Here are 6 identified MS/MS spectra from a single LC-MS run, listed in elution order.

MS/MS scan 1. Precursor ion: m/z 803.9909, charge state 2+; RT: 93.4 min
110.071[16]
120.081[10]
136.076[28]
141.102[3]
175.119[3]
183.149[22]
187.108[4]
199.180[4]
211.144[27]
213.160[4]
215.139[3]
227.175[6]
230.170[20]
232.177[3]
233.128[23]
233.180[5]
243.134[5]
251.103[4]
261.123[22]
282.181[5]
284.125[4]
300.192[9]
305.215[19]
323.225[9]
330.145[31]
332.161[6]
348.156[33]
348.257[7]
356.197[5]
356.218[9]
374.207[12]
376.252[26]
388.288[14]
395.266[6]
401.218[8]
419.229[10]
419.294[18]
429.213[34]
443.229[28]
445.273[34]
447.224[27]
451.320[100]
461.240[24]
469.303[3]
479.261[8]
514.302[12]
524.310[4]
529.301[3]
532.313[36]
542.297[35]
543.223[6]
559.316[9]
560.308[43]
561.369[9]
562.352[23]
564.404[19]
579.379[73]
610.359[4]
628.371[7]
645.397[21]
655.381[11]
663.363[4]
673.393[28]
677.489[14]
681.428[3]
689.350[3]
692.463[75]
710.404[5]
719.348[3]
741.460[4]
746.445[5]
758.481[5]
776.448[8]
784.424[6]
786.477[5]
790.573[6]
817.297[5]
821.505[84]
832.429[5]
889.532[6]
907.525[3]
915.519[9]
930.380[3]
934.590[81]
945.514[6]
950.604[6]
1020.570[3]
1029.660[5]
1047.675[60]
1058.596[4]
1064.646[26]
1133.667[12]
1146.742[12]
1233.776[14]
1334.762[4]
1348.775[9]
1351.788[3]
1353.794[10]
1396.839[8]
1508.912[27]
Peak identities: 451.320 = y1, 579.379 = y2, 692.463 = y3, 821.505 = y4, 934.590 = y5, 1047.675 = y6, 1146.742 = y7, 1233.776 = y8, 1396.839 = y9, 211.144 = b2, 374.207 = b3, 461.240 = b4, 560.308 = b5, 673.393 = b6, 786.477 = b7, 915.519 = b8, 561.369 = y2-H2O, 562.352 = y2-NH3, 1029.660 = y6-H2O, 356.197 = b3-H2O, 443.229 = b4-H2O, 542.297 = b5-H2O, 655.381 = b6-H2O, 183.149 = a2, 532.313 = a5, 645.397 = a6, 758.481 = a7, 187.108 = int. SV, 199.180 = int. LL-CO, 213.160 = int. VL, 215.139 = int. LE-CO, 227.175 = int. LL, 233.128 = int. PY-CO, 243.134 = int. LE, 251.103 = int. YS, 261.123 = int. PY, 282.181 = int. SVL-H2O, 300.192 = int. SVL, 330.145 = int. PYS-H2O, 348.156 = int. PYS, 356.218 = int. LLE, 447.224 = int. PYSV, 469.303 = int. LLEI, 136.076 = imm. Y, 305.215 = tag ion
Leading candidate: LPYSVLLEIQK[TMTpro]
Reliability: confident
Precursor error: +0.4 ppm | Precursor neutral mass: 1605.967 Da | Order not shown by the fragments: L1-P2

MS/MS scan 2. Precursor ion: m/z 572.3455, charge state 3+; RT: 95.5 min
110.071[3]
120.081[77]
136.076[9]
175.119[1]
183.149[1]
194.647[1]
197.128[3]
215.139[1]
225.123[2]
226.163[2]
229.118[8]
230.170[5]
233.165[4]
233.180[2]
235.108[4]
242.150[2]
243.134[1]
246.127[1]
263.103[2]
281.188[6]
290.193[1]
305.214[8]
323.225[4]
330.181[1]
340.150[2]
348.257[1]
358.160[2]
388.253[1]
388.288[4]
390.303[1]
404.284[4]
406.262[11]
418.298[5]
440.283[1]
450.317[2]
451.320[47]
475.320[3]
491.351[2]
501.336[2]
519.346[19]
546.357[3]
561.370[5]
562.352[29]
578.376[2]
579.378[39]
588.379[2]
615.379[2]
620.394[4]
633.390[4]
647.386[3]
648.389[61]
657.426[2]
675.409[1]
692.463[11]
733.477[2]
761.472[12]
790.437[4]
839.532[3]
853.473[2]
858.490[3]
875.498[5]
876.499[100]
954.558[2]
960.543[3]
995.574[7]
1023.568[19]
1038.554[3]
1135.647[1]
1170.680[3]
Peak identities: 451.320 = y1, 226.163 = y1++, 579.378 = y2, 290.193 = y2++, 692.463 = y3, 839.532 = y4, 954.558 = y5, 406.262 = b1, 519.346 = b2, 648.389 = b3, 761.472 = b4, 876.499 = b5, 1023.568 = b6, 561.370 = y2-H2O, 562.352 = y2-NH3, 501.336 = b2-H2O, 858.490 = b5-H2O, 491.351 = a2, 620.394 = a3, 733.477 = a4, 995.574 = a6, 215.139 = int. IE-CO, 225.123 = int. IE-H2O, 229.118 = int. ID, 235.108 = int. DF-CO, 242.150 = int. LQ, 243.134 = int. IE, 263.103 = int. DF, 340.150 = int. EID-H2O, 358.160 = int. EID, 120.081 = imm. F, 305.214 = tag ion
Leading candidate: [TMTpro]-TIEIDFLQK[TMTpro]
Reliability: confident
Precursor error: -0.9 ppm | Precursor neutral mass: 1714.015 Da | Order not shown by the fragments: none

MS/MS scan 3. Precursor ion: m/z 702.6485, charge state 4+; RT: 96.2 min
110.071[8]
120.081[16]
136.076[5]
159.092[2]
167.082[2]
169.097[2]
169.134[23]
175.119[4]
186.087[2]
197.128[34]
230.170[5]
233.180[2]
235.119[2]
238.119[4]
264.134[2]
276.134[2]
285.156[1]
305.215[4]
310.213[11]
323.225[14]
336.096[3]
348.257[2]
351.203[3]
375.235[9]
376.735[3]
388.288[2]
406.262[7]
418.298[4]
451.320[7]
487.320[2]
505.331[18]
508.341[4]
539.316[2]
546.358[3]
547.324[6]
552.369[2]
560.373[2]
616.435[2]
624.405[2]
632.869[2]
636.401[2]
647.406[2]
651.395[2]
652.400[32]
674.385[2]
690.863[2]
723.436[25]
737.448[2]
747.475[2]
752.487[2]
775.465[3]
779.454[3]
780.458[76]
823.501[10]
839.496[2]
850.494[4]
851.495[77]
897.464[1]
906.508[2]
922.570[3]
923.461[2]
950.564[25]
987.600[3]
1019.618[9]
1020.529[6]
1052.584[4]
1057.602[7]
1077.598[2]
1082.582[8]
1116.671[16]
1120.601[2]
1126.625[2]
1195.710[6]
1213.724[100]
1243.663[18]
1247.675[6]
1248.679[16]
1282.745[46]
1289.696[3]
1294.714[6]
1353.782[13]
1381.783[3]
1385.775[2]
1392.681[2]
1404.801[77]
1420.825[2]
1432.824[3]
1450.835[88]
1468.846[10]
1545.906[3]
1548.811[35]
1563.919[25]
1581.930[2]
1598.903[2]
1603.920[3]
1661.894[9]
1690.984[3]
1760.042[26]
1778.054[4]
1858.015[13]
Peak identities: 175.119 = y1, 375.235 = y3, 922.570 = y5, 1019.618 = y6, 1116.671 = y7, 1213.724 = y8, 690.863 = y9++, 1548.811 = y11, 1661.894 = y12, 1858.015 = y14, 406.262 = b1, 505.331 = b2, 652.400 = b3, 723.436 = b4, 780.458 = b5, 851.495 = b6, 950.564 = b7, 1195.710 = y8-H2O, 1282.745 = y9-H3PO4, 1353.782 = y10-H3PO4, 1450.835 = y11-H3PO4, 1563.919 = y12-H3PO4, 1760.042 = y14-H3PO4, 487.320 = b2-H2O, 1690.984 = b15-H3PO4, 624.405 = a3, 823.501 = a6, 169.097 = int. PA, 169.134 = int. VP-CO, 197.128 = int. VP, 276.134 = int. FAG, 310.213 = int. PVL, 336.096 = int. PAS[Phospho], 839.496 = int. PPPK[TMTpro]D, 120.081 = imm. F, 305.215 = tag ion
Leading candidate: [TMTpro]-TVFAGAVPVLPAS[Phospho]PPPK[TMTpro]DSLR
Reliability: confident
Precursor error: +0.2 ppm | Precursor neutral mass: 2806.565 Da | Order not shown by the fragments: P8-V9, P11-A12, K17-D18, S19-L20

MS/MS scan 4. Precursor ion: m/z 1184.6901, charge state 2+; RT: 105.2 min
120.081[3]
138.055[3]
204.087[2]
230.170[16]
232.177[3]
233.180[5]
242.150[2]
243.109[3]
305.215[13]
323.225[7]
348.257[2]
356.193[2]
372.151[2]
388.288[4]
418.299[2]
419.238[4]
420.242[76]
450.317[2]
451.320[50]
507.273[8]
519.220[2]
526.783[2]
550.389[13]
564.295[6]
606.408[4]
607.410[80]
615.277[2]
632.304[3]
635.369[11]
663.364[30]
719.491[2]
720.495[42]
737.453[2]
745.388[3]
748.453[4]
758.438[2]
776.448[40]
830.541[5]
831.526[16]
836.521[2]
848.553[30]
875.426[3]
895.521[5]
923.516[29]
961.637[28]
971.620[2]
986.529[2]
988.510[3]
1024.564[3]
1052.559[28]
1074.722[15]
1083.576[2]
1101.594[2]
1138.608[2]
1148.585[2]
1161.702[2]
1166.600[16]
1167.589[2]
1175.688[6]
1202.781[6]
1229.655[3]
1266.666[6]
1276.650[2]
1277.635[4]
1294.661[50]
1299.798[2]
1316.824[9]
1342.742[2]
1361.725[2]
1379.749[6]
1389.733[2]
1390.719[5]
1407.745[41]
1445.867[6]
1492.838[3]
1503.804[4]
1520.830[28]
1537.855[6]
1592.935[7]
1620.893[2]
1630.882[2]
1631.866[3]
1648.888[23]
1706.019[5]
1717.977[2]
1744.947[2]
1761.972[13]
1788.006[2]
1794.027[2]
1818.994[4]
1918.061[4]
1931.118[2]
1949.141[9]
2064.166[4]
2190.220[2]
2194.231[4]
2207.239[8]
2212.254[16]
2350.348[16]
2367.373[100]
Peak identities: 451.320 = y1, 550.389 = y2, 607.410 = y3, 720.495 = y4, 848.553 = y5, 961.637 = y6, 1074.722 = y7, 1202.781 = y8, 1316.824 = y9, 1445.867 = y10, 1592.935 = y11, 1706.019 = y12, 1949.141 = y15, 420.242 = b1, 507.273 = b2, 564.295 = b3, 663.364 = b4, 776.448 = b5, 923.516 = b6, 1052.559 = b7, 1166.600 = b8, 1294.661 = b9, 1407.745 = b10, 1520.830 = b11, 1648.888 = b12, 1761.972 = b13, 1818.994 = b14, 1918.061 = b15, 831.526 = y5-NH3, 1299.798 = y9-NH3, 1931.118 = y15-H2O, 758.438 = b5-H2O, 1148.585 = b8-H2O, 1276.650 = b9-H2O, 1277.635 = b9-NH3, 1389.733 = b10-H2O, 1390.719 = b10-NH3, 1503.804 = b11-NH3, 1630.882 = b12-H2O, 1631.866 = b12-NH3, 1744.947 = b13-NH3, 635.369 = a4, 748.453 = a5, 895.521 = a6, 1024.564 = a7, 1138.608 = a8, 1266.666 = a9, 1379.749 = a10, 1492.838 = a11, 1620.893 = a12, 1175.688 = prec-H2O++, 242.150 = int. QL, 243.109 = int. NQ, 356.193 = int. NQL, 372.151 = int. ENQ, 519.220 = int. FENQ, 120.081 = imm. F, 305.215 = tag ion
Leading candidate: [TMTpro]-N[Deamidated]SGVLFENQLLQIGVK[TMTpro]
Reliability: confident
Precursor error: -0.1 ppm | Precursor neutral mass: 2367.366 Da | Order not shown by the fragments: none

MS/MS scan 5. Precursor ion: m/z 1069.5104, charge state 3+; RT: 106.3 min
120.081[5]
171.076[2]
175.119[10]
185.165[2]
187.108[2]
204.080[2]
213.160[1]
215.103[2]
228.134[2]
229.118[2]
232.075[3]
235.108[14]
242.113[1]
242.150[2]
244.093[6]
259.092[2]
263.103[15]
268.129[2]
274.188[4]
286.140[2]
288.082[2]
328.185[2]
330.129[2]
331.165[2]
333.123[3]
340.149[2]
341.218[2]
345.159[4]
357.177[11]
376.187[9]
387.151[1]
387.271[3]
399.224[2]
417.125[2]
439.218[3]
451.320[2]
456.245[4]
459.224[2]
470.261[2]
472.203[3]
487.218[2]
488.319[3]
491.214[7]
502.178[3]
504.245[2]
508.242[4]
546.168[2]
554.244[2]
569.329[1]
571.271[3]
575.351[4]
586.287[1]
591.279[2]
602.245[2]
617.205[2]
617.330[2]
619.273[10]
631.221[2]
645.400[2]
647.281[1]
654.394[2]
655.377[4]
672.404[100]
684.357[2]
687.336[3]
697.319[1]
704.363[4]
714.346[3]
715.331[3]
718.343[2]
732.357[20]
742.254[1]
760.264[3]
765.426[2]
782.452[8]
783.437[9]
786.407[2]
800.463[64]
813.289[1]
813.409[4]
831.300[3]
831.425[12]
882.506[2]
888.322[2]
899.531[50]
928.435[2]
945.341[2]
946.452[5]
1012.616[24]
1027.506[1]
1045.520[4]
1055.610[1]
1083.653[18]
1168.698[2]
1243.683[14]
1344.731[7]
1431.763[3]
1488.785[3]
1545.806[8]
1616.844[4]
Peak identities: 175.119 = y1, 274.188 = y2, 387.271 = y3, 488.319 = y4, 575.351 = y5, 672.404 = y6, 800.463 = y7, 899.531 = y8, 1012.616 = y9, 1083.653 = y10, 1243.683 = y11, 1344.731 = y12, 1431.763 = y13, 1488.785 = y14, 1545.806 = y15, 1616.844 = y16, 263.103 = b2, 376.187 = b3, 491.214 = b4, 619.273 = b5, 732.357 = b6, 831.425 = b7, 946.452 = b8, 1045.520 = b9, 654.394 = y6-H2O, 655.377 = y6-NH3, 782.452 = y7-H2O, 783.437 = y7-NH3, 882.506 = y8-NH3, 602.245 = b5-NH3, 714.346 = b6-H2O, 715.331 = b6-NH3, 813.409 = b7-H2O, 928.435 = b8-H2O, 1027.506 = b9-H2O, 235.108 = a2, 591.279 = a5, 704.363 = a6, 185.165 = int. LV-CO, 187.108 = int. VD-CO, 204.080 = int. C[Carbamidomethyl]A-CO, 213.160 = int. LV, 215.103 = int. VD, 228.134 = int. VQ, 229.118 = int. LD, 232.075 = int. C[Carbamidomethyl]A, 242.150 = int. QL, 244.093 = int. DQ, 259.092 = int. EE, 268.129 = int. PST-H2O, 286.140 = int. PST, 288.082 = int. DGD, 328.185 = int. LVD, 330.129 = int. DVD, 333.123 = int. TC[Carbamidomethyl]A, 341.218 = int. QLV, 345.159 = int. C[Carbamidomethyl]AL, 357.177 = int. LDQ, 387.151 = int. DVDG, 399.224 = int. PSTI, 417.125 = int. DGDE, 456.245 = int. DQLV, 470.261 = int. LDQL, 504.245 = int. FLDQ, 120.081 = imm. F
Leading candidate: DFLDQLVDVDGDEEAGGSTC[Carbamidomethyl]ALVQPSTIVR
Reliability: confident
Precursor error: +0.3 ppm | Precursor neutral mass: 3205.509 Da | Order not shown by the fragments: D1-F2, D10-E14

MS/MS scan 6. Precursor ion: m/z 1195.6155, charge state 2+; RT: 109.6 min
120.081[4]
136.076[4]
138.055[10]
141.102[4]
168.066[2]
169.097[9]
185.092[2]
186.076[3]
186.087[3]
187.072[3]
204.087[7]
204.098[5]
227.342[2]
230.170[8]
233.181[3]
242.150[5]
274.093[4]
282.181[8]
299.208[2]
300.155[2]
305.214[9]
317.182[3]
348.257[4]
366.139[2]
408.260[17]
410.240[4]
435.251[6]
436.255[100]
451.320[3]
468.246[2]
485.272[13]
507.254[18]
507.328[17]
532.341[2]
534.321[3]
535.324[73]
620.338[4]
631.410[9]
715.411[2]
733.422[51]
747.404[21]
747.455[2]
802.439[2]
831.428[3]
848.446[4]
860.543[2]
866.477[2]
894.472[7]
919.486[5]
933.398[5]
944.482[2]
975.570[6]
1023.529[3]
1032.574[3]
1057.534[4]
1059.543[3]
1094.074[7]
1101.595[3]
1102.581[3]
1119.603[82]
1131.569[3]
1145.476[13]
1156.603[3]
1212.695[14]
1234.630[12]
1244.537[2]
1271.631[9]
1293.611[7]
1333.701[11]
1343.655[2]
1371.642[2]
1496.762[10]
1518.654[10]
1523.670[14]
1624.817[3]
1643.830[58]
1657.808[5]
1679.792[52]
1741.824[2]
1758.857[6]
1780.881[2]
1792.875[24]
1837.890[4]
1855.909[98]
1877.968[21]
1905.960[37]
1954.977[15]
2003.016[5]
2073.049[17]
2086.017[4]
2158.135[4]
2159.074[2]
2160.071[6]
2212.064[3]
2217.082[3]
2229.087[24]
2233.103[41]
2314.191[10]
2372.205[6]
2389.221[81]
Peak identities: 204.098 = y2, 317.182 = y3, 485.272 = y5, 848.446 = y8, 919.486 = y9, 1032.574 = y10, 1119.603 = y11, 1234.630 = y12, 1333.701 = y13, 1496.762 = y14, 1643.830 = y15, 1758.857 = y16, 1855.909 = y17, 1954.977 = y18, 436.255 = b1, 535.324 = b2, 747.404 = b4, 894.472 = b5, 1057.534 = b6, 1156.603 = b7, 1271.631 = b8, 1679.792 = b12, 1792.875 = b13, 1905.960 = b14, 2003.016 = b15, 186.087 = y2-H2O, 187.072 = y2-NH3, 300.155 = y3-NH3, 468.246 = y5-NH3, 831.428 = y8-NH3, 1101.595 = y11-H2O, 1102.581 = y11-NH3, 1741.824 = y16-NH3, 1837.890 = y17-H2O, 408.260 = a1, 507.328 = a2, 866.477 = a5, 1877.968 = a14, 141.102 = int. PA-CO, 169.097 = int. PA, 242.150 = int. LQ, 282.181 = int. LPA, 410.240 = int. PALQ, 120.081 = imm. F, 136.076 = imm. Y, 305.214 = tag ion
Leading candidate: [TMTpro]-MVPDFYVDSIADLLPALQG, carrying a sodium ion in place of a proton (+21.982 Da) at an undetermined site
Reliability: fairly confident
Precursor neutral mass: 2389.216 Da

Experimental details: The specimen is from Rattus norvegicus. Sample details: material: hippocampus; time: young adult (8 weeks old at start); tmt mix: ethanol gavage and water gavage rats; fraction: 9. Digestion was done with trypsin. Instrument | Q Exactive HF.